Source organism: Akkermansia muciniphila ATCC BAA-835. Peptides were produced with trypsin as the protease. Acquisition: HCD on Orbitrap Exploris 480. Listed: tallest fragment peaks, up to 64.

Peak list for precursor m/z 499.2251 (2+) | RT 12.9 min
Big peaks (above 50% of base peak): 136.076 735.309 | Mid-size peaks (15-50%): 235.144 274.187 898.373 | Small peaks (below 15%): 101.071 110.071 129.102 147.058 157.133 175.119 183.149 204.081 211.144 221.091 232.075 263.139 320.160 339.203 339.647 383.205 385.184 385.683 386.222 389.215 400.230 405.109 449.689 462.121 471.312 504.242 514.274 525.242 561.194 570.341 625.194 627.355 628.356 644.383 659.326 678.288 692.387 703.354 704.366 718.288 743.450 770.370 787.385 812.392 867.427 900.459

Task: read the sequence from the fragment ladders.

At charge 2+, a precursor m/z of 499.2251 gives a neutral mass of 996.436 Da.

y series, read from the C-terminus, starting from water plus a proton (19.018):
y1 175.119: +156.101 = R
y2 274.187: +99.068 = V
y3 389.215: +115.028 = D
y4 504.242: +115.027 = D
y 678.288: +174.046 = possibly A + C, or S + S
y 735.309: +57.021 = G
y 898.373: +163.064 = Y
Between the last y ion and the whole peptide (MH+): 99.07 = V

b ladder from the N-terminus, baseline proton = 1.007:
b2 263.139: +262.132 = possibly V + Y
b3 320.160: +57.021 = G

Partial sequence: VYG[174.046 Da]DDVR.

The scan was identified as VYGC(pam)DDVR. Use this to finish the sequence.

174.046 Da is C(pam), whose residues add up to 174.046.
Calculated mass 996.433 Da; observed 996.436 Da.

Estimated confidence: fairly confident
Fragment ions:
735.309: y6
136.076: immonium Y
235.144: a2
898.373: y7
274.187: y2
678.288: y5
175.119: y1
263.139: b2
504.242: y4
449.689: y7(2+)
389.215: y3
221.091: internal YG
718.288: y6-17
339.647: y5(2+)
320.160: b3
204.081: internal GC(pam)-28
232.075: internal GC(pam)
405.109: internal C(pam)DD